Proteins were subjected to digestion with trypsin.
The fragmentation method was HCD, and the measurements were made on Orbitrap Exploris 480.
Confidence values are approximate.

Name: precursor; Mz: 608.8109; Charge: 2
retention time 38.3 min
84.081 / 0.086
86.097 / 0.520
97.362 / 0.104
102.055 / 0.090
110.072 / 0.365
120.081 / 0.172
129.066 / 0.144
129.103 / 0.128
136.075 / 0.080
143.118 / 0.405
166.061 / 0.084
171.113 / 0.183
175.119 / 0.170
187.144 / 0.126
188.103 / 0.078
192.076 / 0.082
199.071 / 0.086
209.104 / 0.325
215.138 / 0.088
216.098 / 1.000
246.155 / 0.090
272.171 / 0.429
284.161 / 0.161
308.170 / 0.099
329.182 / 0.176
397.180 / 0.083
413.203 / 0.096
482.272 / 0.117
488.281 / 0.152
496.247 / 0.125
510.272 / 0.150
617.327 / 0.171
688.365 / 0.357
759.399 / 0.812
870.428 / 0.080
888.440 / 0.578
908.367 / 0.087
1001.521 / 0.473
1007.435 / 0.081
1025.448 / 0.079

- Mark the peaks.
  86.097 = imm L/I | 102.055 = imm E | 175.119 = y1+ | 188.103 = a2+ | 199.071 = b2-NH3+ | 216.098 = b2+ | 246.155 = y2+ | 329.182 = b3+ | 488.281 = y4+ | 617.327 = y5+ | 688.365 = y6+ | 759.399 = y7+ | 870.428 = y8-H2O+ | 888.440 = y8+ | 1001.521 = y9+

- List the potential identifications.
  TNLEAAEEIAR
How sure: 99%
Runners-up: none in contention

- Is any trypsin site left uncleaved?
  Zero missed sites.